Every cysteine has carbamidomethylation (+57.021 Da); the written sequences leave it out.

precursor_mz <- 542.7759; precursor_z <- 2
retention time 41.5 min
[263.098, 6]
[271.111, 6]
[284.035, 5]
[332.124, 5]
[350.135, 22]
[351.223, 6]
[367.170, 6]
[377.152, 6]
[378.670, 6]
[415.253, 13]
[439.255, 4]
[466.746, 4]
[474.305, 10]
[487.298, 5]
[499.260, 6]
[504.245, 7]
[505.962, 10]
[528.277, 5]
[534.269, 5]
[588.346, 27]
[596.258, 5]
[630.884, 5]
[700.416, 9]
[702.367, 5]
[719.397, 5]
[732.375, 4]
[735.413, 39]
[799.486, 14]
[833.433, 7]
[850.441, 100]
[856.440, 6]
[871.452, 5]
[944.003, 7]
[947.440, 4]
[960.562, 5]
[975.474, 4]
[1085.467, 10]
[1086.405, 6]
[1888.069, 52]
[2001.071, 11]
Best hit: SFDFNSVLR 0.99
Elemental formula: C49H73N13O15; Calculated monoisotopic mass: 1083.5349 Da; Explained intensity: 45%; Cleavages seen: 5 of 8; Neutral mass: 1083.537 Da
Fragment assignments:
474.31	y4+
588.35	y5+
735.41	y6+
850.44	y7+
499.26	y8++
350.14	b3+
332.12	b3-H2O+

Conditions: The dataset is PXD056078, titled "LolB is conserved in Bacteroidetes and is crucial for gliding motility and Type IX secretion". The sample derives from Flavobacterium johnsoniae. Digestion enzyme: trypsin. Recorded on timsTOF Pro.